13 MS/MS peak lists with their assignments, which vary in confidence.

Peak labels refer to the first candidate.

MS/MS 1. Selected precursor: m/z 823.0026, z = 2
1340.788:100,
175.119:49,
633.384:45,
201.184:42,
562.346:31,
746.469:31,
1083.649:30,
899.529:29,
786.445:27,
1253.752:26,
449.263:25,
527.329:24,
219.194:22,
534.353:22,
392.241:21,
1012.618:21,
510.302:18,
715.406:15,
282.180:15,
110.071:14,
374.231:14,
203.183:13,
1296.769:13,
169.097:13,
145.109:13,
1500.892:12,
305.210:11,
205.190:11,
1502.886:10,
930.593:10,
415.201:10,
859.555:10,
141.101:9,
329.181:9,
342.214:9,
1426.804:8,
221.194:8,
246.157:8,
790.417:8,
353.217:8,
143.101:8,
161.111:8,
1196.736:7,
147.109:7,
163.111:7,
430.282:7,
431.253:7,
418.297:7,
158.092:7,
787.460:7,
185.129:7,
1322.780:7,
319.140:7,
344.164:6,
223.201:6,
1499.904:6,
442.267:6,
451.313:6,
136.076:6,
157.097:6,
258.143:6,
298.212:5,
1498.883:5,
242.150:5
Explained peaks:
m/z 141.101: int. PA-CO
m/z 158.092: y1-NH3
m/z 169.097: int. PA
m/z 175.119: y1
m/z 185.129: int. LA
m/z 242.150: int. GLA
m/z 246.157: y2
m/z 282.180: int. PAL
m/z 298.212: int. LAL
m/z 305.210: intact tag
m/z 342.214: y3-NH3
m/z 353.217: int. PALA
m/z 392.241: b1
m/z 430.282: y4
m/z 431.253: b2-H2O
m/z 449.263: b2
m/z 510.302: y5-NH3
m/z 527.329: y5
m/z 534.353: a3
m/z 562.346: b3
m/z 633.384: b4
m/z 715.406: y7
m/z 746.469: b5
m/z 786.445: y8
m/z 859.555: b6
m/z 899.529: y9
m/z 930.593: b7
m/z 1012.618: y10
m/z 1083.649: y11
m/z 1196.736: y12
m/z 1253.752: y13
Proposed peptide: (itraq8)-SGLALLASTPALAR (99%)
Explained intensity: 57%
Backbone bonds with an ion: 11 of 13
Protein match: Uncharacterized protein (PHATRDRAFT_48573, B7G7Q5)
Protein's organism: Phaeodactylum tricornutum

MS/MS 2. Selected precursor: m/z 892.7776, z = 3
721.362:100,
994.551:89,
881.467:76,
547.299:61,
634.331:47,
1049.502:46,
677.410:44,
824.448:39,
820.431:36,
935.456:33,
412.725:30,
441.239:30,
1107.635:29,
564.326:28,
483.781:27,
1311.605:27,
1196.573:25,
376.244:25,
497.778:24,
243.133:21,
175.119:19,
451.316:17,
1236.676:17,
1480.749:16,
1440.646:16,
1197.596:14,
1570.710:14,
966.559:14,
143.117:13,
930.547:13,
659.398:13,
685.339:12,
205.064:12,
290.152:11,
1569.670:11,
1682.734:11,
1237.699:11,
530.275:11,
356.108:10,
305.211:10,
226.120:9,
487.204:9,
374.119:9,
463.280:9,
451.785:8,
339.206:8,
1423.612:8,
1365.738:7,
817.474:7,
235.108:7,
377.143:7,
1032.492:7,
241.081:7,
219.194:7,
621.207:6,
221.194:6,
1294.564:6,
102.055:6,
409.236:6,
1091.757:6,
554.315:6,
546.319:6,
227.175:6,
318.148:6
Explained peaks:
m/z 102.055: imm E
m/z 175.119: y1
m/z 205.064: int. M(ox)G
m/z 226.120: int. PQ
m/z 227.175: int. IL
m/z 243.133: int. LE
m/z 305.211: intact tag
m/z 318.148: int. IM(ox)G
m/z 356.108: int. EED-H2O
m/z 374.119: int. EED
m/z 376.244: b1
m/z 377.143: int. DFN
m/z 463.280: b2
m/z 487.204: int. LEED
m/z 530.275: y4-NH3
m/z 546.319: b3-H2O
m/z 547.299: y4
m/z 564.326: b3
m/z 634.331: y5
m/z 659.398: b4-H2O
m/z 677.410: b4
m/z 721.362: y6
m/z 817.474: b6-CH4SO
m/z 820.431: y7
m/z 824.448: b5
m/z 881.467: b6
m/z 935.456: y8
m/z 966.559: a7
m/z 994.551: b7
m/z 1049.502: y9
m/z 1107.635: b8
m/z 1196.573: y10
m/z 1236.676: b9
m/z 1294.564: y11-NH3
m/z 1311.605: y11
m/z 1365.738: b10
m/z 1423.612: y12-NH3
m/z 1440.646: y12
m/z 1480.749: b11
m/z 1569.670: y13
Proposed peptide: (itraq8)-ASTIM(ox)GILEEDFNDVSSPQFR (99%)
Explained intensity: 76%
Backbone bonds with an ion: 18 of 20
Protein match: Uncharacterized protein (PHATRDRAFT_49571, B7GB28)
Protein's organism: Phaeodactylum tricornutum

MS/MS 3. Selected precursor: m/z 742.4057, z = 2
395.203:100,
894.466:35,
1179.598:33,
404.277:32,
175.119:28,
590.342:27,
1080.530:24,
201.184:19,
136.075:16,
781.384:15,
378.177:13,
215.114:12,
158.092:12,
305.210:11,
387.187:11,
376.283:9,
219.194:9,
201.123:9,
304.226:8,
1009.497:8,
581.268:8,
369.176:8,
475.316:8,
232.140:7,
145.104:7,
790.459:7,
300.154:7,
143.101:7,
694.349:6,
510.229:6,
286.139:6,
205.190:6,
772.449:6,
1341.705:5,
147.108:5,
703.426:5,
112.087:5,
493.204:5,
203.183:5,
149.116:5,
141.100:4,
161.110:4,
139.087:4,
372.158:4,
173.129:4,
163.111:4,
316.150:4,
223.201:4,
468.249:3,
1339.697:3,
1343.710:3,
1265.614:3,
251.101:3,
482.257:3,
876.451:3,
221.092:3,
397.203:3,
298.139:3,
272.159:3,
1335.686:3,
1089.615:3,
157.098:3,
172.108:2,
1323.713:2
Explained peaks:
m/z 112.087: imm R-NH3
m/z 136.075: imm Y
m/z 158.092: y1-NH3
m/z 173.129: int. IS-CO
m/z 175.119: y1
m/z 201.123: int. IS
m/z 215.114: y2-NH3
m/z 221.092: int. YG
m/z 232.140: y2
m/z 272.159: int. SLA
m/z 298.139: int. DIS-H2O
m/z 300.154: int. ADI
m/z 305.210: intact tag
m/z 316.150: int. DIS
m/z 376.283: a1
m/z 378.177: y3-NH3
m/z 387.187: int. ADIS
m/z 395.203: y3
m/z 404.277: b1
m/z 475.316: b2
m/z 493.204: y4-NH3
m/z 510.229: y4
m/z 581.268: y5
m/z 590.342: b3
m/z 694.349: y6
m/z 703.426: b4
m/z 772.449: b5-H2O
m/z 781.384: y7
m/z 790.459: b5
m/z 876.451: y8-H2O
m/z 894.466: y8
m/z 1009.497: y9
m/z 1080.530: y10
m/z 1089.615: b8
Proposed peptide: (itraq8)-VADISLADYGR (99%)
Explained intensity: 72%
Backbone bonds with an ion: 10 of 10
Protein match: Adenosylhomocysteinase (PHATRDRAFT_18319, B7FT14)
Protein's organism: Phaeodactylum tricornutum

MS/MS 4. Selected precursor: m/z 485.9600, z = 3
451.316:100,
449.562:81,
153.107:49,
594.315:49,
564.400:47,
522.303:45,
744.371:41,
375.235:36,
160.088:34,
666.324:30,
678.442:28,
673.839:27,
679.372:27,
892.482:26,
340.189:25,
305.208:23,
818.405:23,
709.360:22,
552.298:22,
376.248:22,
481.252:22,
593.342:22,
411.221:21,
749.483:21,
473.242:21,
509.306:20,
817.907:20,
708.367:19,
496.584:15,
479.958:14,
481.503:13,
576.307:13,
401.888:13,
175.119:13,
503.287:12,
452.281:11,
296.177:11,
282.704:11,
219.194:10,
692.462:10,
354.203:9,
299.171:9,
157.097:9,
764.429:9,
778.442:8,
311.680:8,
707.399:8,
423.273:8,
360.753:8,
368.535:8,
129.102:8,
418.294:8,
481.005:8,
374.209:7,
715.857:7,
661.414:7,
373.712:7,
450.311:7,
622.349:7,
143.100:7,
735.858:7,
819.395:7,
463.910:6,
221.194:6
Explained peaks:
m/z 282.704: y2++
m/z 451.316: y1
m/z 479.958: parent-H2O+++
m/z 564.400: y2
m/z 692.462: y3
m/z 707.399: b4
m/z 749.483: y4
m/z 764.429: b5
m/z 892.482: b6
Proposed peptide: (itraq8)-MIGTGQLK(itraq8) (55%); another sequence or form (45%)

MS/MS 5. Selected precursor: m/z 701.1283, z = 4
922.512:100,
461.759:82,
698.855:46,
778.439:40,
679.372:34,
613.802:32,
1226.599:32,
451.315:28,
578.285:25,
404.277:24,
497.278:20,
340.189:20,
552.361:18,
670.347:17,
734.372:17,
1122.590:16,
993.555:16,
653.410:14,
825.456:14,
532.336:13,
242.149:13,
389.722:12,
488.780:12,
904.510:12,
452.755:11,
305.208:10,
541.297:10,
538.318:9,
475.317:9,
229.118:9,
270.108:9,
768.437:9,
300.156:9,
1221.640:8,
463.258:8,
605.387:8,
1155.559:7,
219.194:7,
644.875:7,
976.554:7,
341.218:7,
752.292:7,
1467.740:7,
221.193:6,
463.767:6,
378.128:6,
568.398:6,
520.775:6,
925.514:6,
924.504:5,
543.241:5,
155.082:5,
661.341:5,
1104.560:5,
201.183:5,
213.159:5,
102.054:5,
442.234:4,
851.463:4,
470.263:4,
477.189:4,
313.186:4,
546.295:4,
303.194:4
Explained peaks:
m/z 102.054: imm E
m/z 155.082: int. PG
m/z 213.159: int. IV
m/z 229.118: int. VE
m/z 242.149: int. ALG
m/z 270.108: int. PGD
m/z 300.156: int. DAL
m/z 313.186: int. ALGA
m/z 341.218: int. GAIV
m/z 378.128: int. FDD
m/z 404.277: b1
m/z 451.315: y1
m/z 452.755: y6-H2O++
m/z 461.759: y6++
m/z 475.317: b2
m/z 497.278: y7++
m/z 532.336: b3
m/z 552.361: y2
m/z 653.410: y3
m/z 679.372: b4
m/z 768.437: y4
m/z 778.439: b5
m/z 825.456: y5
m/z 922.512: y6
m/z 925.514: b6
m/z 993.555: y7
m/z 1122.590: y8
m/z 1155.559: b8
m/z 1226.599: b9
m/z 1467.740: b12
Proposed peptide: (itraq8)-VAGM(ox)VFDDALGAIVEAPGDTTK(itraq8) (99%)
Explained intensity: 62%
Backbone bonds with an ion: 17 of 21
Protein match: PDZ domain-containing protein (PHATRDRAFT_39961, B7GA35)
Protein's organism: Phaeodactylum tricornutum

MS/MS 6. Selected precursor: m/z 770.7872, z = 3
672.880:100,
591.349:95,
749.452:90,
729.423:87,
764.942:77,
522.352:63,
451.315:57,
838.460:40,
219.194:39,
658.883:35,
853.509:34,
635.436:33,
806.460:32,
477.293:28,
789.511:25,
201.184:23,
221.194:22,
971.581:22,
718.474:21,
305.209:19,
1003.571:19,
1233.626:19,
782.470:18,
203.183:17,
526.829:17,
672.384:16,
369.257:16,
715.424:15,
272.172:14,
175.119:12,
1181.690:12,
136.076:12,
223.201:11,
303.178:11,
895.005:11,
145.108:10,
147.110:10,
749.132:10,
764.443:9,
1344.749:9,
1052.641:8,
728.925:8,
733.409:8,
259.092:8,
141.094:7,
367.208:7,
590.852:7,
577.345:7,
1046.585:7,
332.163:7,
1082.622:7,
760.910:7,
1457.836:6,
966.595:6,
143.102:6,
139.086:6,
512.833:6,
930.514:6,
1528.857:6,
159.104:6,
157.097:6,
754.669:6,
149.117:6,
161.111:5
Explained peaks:
m/z 136.076: imm Y
m/z 305.209: intact tag
m/z 332.163: int. LAM(ox)
m/z 369.257: b1++
m/z 451.315: y1
m/z 477.293: b3++
m/z 522.352: y2
m/z 526.829: b4++
m/z 591.349: b5++
m/z 635.436: y3
m/z 672.880: b6++
m/z 718.474: y4-CH4SO
m/z 729.423: b7++
m/z 749.452: parent-CH4SO+++
m/z 764.942: b8++
m/z 782.470: y4
m/z 789.511: y5-CH4SO
m/z 838.460: b9++
m/z 853.509: y5
m/z 895.005: b10++
m/z 930.514: b11++
m/z 966.595: y6
m/z 1052.641: b4
m/z 1181.690: b5
m/z 1344.749: b6
m/z 1457.836: b7
m/z 1528.857: b8
Proposed peptide: (itraq8)-K(itraq8)SEVEYLAM(ox)LAK(itraq8) (99%)
Explained intensity: 66%
Backbone bonds with an ion: 10 of 11
Protein match: Ribosomal protein eL8/eL30/eS12/Gadd45 domain-containing protein (PTTT1_LOCUS45542, A0A8J9X7X1)
Protein's organism: Phaeodactylum tricornutum

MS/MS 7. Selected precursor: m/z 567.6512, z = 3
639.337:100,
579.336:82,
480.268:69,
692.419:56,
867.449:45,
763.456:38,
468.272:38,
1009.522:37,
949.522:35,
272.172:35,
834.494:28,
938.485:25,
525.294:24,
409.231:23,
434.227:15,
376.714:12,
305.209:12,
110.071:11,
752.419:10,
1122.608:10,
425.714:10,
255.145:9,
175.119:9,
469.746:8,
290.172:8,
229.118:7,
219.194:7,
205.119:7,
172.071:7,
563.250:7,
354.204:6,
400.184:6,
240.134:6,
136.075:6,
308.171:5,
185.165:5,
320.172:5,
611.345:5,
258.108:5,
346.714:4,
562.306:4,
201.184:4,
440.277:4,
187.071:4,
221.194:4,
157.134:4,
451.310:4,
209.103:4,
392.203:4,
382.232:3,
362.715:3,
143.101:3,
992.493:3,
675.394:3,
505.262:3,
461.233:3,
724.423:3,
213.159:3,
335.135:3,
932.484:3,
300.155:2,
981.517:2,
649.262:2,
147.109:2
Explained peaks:
m/z 110.071: imm H
m/z 136.075: imm Y
m/z 172.071: int. GN
m/z 175.119: y1
m/z 185.165: int. LV-CO
m/z 187.071: int. DA
m/z 205.119: y3++
m/z 209.103: int. AH
m/z 213.159: int. LV
m/z 229.118: int. ID
m/z 255.145: y2-NH3
m/z 258.108: int. DAA
m/z 272.172: y2
m/z 290.172: y5++
m/z 300.155: int. IDA
m/z 308.171: int. VAH
m/z 346.714: y6++
m/z 382.232: y7++
m/z 392.203: y3-NH3
m/z 400.184: int. GNID
m/z 409.231: y3
m/z 440.277: a1
m/z 468.272: b1
m/z 480.268: y4
m/z 525.294: b2
m/z 562.306: y5-NH3
m/z 579.336: y5
m/z 611.345: a3
m/z 639.337: b3
m/z 675.394: y6-NH3
m/z 692.419: y6
m/z 752.419: b4
m/z 763.456: y7
m/z 834.494: y8
m/z 867.449: b5
m/z 938.485: b6
m/z 949.522: y9
m/z 992.493: b7-NH3
m/z 1009.522: b7
m/z 1122.608: b8
Proposed peptide: (itraq8)-YGNIDAALVAHPR (99%)
Explained intensity: 86%
Backbone bonds with an ion: 12 of 12
Protein match: NAD(P)-binding domain-containing protein (PHATRDRAFT_47152, B7G2N7)
Protein's organism: Phaeodactylum tricornutum

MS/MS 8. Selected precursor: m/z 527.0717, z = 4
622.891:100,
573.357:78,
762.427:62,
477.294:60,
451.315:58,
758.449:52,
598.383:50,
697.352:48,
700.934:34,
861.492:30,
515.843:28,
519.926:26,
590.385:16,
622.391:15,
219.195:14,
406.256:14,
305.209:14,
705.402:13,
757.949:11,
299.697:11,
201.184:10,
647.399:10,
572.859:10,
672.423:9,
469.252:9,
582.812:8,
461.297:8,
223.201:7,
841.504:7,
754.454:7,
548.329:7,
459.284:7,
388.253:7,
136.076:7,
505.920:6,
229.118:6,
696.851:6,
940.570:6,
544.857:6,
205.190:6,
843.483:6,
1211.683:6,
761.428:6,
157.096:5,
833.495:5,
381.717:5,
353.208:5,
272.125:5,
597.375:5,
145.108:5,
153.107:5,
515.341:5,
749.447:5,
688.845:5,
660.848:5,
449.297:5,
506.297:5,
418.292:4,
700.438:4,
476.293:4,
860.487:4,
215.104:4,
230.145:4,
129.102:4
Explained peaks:
m/z 129.102: int. GV-CO
m/z 157.096: int. GV
m/z 229.118: int. ID
m/z 299.697: y2++
m/z 305.209: intact tag
m/z 406.256: b1
m/z 449.297: a2
m/z 451.315: y1
m/z 459.284: b2-H2O
m/z 477.294: b2
m/z 515.843: y3++
m/z 548.329: int. DK(itraq8)
m/z 573.357: y4++
m/z 598.383: y2
m/z 622.891: y5++
m/z 647.399: int. VDK(itraq8)
m/z 672.423: y6++
m/z 700.934: y7++
m/z 705.402: b4
m/z 749.447: y8-H2O++
m/z 758.449: y8++
m/z 762.427: b5
m/z 833.495: a6
m/z 841.504: y10-H2O++
m/z 843.483: b6-H2O
m/z 861.492: b6
Proposed peptide: (itraq8)-TAIDGVVDK(itraq8)FK(itraq8) (99%)
Explained intensity: 68%
Backbone bonds with an ion: 10 of 10
Protein match: succinate dehydrogenase (PTTT1_LOCUS43282, A0A8J9SUC5)
Protein's organism: Phaeodactylum tricornutum

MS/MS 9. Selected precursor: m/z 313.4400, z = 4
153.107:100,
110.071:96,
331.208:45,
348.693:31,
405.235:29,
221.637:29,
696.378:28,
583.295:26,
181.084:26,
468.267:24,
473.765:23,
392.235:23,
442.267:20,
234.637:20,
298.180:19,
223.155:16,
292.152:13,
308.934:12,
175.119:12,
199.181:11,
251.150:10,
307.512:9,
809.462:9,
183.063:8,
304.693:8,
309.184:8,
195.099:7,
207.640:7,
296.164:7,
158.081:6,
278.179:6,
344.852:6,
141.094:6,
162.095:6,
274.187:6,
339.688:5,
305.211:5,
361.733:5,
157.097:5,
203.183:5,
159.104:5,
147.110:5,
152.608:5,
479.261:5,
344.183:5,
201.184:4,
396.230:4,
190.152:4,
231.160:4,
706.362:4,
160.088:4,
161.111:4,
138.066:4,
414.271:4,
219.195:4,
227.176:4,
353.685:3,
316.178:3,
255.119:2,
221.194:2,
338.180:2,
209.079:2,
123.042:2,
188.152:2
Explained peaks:
m/z 110.071: imm H
m/z 157.097: int. GV
m/z 175.119: y1
m/z 199.181: int. IL-CO
m/z 221.637: b1++
m/z 227.176: int. IL
m/z 234.637: y4++
m/z 274.187: y2
m/z 278.179: b2++
m/z 292.152: y5++
m/z 305.211: intact tag
m/z 307.512: b5+++
m/z 308.934: parent-H2O++++
m/z 309.184: parent-NH3++++
m/z 331.208: y3
m/z 339.688: y6-H2O++
m/z 348.693: y6++
m/z 392.235: b4++
m/z 396.230: y7-H2O++
m/z 405.235: y7++
m/z 414.271: a1
m/z 442.267: b1
m/z 468.267: y4
m/z 479.261: int. ILDH
m/z 583.295: y5
m/z 696.378: y6
m/z 809.462: y7
Proposed peptide: (itraq8)-HILDHGVR (90%)
Explained intensity: 59%
Backbone bonds with an ion: 7 of 7
Protein match: dihydrofolate reductase (PTTT1_LOCUS4579, A0A8J9SVR0)
Protein's organism: Phaeodactylum tricornutum

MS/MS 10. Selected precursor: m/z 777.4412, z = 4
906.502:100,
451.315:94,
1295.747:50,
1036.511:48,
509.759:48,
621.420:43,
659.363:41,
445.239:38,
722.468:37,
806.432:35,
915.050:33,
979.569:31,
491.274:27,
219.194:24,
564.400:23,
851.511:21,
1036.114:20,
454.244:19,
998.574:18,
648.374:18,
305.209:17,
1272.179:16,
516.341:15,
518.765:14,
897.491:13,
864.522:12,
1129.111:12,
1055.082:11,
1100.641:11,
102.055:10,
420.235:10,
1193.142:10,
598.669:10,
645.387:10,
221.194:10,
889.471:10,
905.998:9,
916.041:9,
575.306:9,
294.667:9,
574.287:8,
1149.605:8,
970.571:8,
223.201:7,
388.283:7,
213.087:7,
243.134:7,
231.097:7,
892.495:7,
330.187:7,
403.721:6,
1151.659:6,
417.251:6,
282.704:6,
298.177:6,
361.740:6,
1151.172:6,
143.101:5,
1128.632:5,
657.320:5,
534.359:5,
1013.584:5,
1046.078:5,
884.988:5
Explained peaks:
m/z 102.055: imm E
m/z 213.087: int. TE-H2O
m/z 231.097: int. TE
m/z 243.134: int. EL
m/z 282.704: y2++
m/z 298.177: int. PSI
m/z 305.209: intact tag
m/z 361.740: y4++
m/z 417.251: y5-H2O++
m/z 420.235: b1
m/z 451.315: y1
m/z 491.274: b2
m/z 564.400: y2
m/z 574.287: int. PSIFE
m/z 621.420: y3
m/z 648.374: y9++
m/z 659.363: b4
m/z 722.468: y4
m/z 806.432: b5
m/z 851.511: y5
m/z 864.522: y10++
m/z 889.471: b6-H2O
m/z 897.491: b11-H2O++
m/z 906.502: b11++
m/z 915.050: y11++
m/z 970.571: y12-H2O++
m/z 979.569: y12++
m/z 998.574: y6
m/z 1036.114: y13++
m/z 1036.511: b7
m/z 1046.078: b14-H2O++
m/z 1055.082: b14++
m/z 1100.641: y14++
m/z 1128.632: b15++
m/z 1149.605: b8
m/z 1151.172: y15++
m/z 1193.142: b16++
m/z 1272.179: b18++
m/z 1295.747: y9
Proposed peptide: (itraq8)-DAPAFTELETK(itraq8)PSIFETGIK(itraq8) (99%)
Explained intensity: 74%
Backbone bonds with an ion: 16 of 19
Protein match: ATP synthase subunit beta, chloroplastic (atpB, A0T0D2)
Protein's organism: Phaeodactylum tricornutum

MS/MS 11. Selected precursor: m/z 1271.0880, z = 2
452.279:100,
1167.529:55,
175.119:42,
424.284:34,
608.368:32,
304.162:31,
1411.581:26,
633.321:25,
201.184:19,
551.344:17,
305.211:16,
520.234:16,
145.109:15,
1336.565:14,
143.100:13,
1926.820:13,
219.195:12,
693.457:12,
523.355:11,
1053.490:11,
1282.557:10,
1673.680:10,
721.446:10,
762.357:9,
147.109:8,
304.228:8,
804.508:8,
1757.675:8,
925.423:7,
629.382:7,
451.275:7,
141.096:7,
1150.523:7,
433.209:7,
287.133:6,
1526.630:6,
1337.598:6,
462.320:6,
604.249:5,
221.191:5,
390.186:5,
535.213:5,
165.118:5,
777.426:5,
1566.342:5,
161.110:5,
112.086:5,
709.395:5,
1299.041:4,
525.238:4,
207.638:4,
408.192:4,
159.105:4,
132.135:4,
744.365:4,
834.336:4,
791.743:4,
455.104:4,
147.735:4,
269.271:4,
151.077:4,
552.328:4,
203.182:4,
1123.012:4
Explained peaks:
m/z 112.086: imm R-NH3
m/z 175.119: y1
m/z 287.133: y2-NH3
m/z 304.162: y2
m/z 305.211: intact tag
m/z 408.192: int. LM(ox)F
m/z 424.284: a1
m/z 433.209: y3
m/z 452.279: b1
m/z 520.234: y4
m/z 523.355: a2
m/z 535.213: int. NQYE
m/z 551.344: b2
m/z 608.368: b3
m/z 633.321: y5
m/z 693.457: a4
m/z 721.446: b4
m/z 744.365: y6-H2O
m/z 762.357: y6
m/z 925.423: y7
m/z 1053.490: y8
m/z 1150.523: y9-NH3
m/z 1167.529: y9
m/z 1282.557: y10
m/z 1411.581: y11
m/z 1526.630: y12
m/z 1673.680: y13
m/z 1926.820: y16-CH4SO
Proposed peptide: (itraq8)-FVGLM(ox)FDEDNQYELSEER (99%)
Explained intensity: 70%
Backbone bonds with an ion: 17 of 17
Protein match: Flavodoxin-like domain-containing protein (PTTT1_LOCUS35102, A0A8J9X989)
Protein's organism: Phaeodactylum tricornutum

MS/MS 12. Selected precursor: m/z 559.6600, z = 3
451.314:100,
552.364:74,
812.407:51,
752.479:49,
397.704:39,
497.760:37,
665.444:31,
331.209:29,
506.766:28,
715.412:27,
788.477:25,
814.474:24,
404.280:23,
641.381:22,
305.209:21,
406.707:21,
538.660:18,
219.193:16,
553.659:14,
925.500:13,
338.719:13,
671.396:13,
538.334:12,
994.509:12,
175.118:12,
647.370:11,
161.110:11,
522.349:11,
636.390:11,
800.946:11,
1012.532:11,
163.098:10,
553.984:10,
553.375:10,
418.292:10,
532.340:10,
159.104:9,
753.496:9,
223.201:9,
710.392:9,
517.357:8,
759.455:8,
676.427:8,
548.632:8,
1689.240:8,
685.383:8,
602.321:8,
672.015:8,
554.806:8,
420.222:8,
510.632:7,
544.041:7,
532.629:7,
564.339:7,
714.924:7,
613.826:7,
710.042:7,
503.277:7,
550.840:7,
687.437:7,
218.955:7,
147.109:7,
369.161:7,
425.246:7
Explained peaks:
m/z 305.209: intact tag
m/z 451.314: y1
m/z 552.364: y2
m/z 553.659: parent-H2O+++
m/z 553.984: parent-NH3+++
m/z 564.339: b3
m/z 647.370: b4-H2O
m/z 665.444: y3
m/z 752.479: y4
m/z 812.407: b5
m/z 925.500: b6
m/z 994.509: b7-H2O
m/z 1012.532: b7
Proposed peptide: (itraq8)-GTTTM(ox)ISLTK(itraq8) (99%)
Explained intensity: 39%
Backbone bonds with an ion: 6 of 9
Protein match: ER membrane protein complex subunit 1 (PHATR_43900, B5Y4Q1)
Protein's organism: Phaeodactylum tricornutum

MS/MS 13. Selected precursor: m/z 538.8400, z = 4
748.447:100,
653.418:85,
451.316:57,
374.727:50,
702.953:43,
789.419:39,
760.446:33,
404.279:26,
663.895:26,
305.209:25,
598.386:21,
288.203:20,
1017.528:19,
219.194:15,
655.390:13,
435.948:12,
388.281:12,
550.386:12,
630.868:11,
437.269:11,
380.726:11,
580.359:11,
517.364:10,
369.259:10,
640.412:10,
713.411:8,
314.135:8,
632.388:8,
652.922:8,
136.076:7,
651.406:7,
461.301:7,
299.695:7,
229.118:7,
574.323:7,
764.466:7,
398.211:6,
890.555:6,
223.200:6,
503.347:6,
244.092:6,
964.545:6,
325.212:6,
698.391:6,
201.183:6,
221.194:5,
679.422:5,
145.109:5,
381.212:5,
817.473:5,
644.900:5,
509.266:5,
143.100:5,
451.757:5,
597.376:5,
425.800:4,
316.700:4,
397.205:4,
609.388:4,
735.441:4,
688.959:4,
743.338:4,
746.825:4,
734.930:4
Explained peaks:
m/z 229.118: int. LD
m/z 244.092: int. DQ
m/z 305.209: intact tag
m/z 374.727: y4++
m/z 397.205: int. VPAE
m/z 404.279: b1
m/z 451.316: y1
m/z 517.364: b2
m/z 580.359: y2
m/z 632.388: b3
m/z 640.412: y6++
m/z 644.900: b6-NH3++
m/z 653.418: b6++
m/z 702.953: b7++
m/z 748.447: y4
m/z 760.446: b4
Proposed peptide: (itraq8)-VLDQLK(itraq8)VPAEK(itraq8) (99%)
Explained intensity: 53%
Backbone bonds with an ion: 9 of 10
Protein match: Methylthioribose-1-phosphate isomerase (PHATRDRAFT_23811, B7GD47)
Protein's organism: Phaeodactylum tricornutum

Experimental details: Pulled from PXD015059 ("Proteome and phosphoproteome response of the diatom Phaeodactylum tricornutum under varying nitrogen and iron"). Sample source (organism): Phaeodactylum tricornutum. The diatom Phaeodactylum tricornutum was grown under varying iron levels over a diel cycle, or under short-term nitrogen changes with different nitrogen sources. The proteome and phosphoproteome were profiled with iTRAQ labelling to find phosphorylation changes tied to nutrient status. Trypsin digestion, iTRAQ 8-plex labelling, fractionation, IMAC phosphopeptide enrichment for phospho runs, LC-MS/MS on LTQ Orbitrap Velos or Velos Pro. The peptides come from proteins digested with trypsin. Spectra were acquired on LTQ Orbitrap Velos.